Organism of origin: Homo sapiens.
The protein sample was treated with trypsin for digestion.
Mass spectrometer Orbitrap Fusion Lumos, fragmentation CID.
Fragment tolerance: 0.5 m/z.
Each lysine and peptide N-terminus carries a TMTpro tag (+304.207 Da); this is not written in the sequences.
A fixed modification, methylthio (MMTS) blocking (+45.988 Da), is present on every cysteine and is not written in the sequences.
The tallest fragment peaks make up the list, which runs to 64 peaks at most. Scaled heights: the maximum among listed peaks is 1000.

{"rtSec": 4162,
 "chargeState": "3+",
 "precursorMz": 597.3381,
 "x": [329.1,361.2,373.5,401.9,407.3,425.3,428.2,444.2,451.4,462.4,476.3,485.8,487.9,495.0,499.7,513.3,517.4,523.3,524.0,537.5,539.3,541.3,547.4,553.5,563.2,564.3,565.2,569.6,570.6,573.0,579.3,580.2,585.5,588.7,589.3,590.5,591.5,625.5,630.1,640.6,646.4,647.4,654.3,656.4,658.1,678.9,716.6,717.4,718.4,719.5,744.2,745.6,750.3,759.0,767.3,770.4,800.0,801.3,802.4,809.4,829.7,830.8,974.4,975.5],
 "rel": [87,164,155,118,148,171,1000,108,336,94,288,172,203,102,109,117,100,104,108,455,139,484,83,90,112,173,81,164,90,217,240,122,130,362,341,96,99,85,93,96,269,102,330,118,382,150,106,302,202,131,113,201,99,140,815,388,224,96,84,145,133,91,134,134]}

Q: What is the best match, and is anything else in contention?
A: LVEVGGDVQLDSVR
Probability correct: 0.99

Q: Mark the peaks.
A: 537.5 -> b8++, 658.1 -> b10++, 589.3 -> y5, 717.4 -> y6, 476.3 -> y4, 646.4 -> b3, 573.0 -> y11++, 487.9 -> b7++, 745.6 -> b4, 361.2 -> y3, 759.0 -> b12++, 523.3 -> y10++, 495.0 -> y9++, 647.4 -> b3 isotope, 517.4 -> b2, 590.5 -> y5 isotope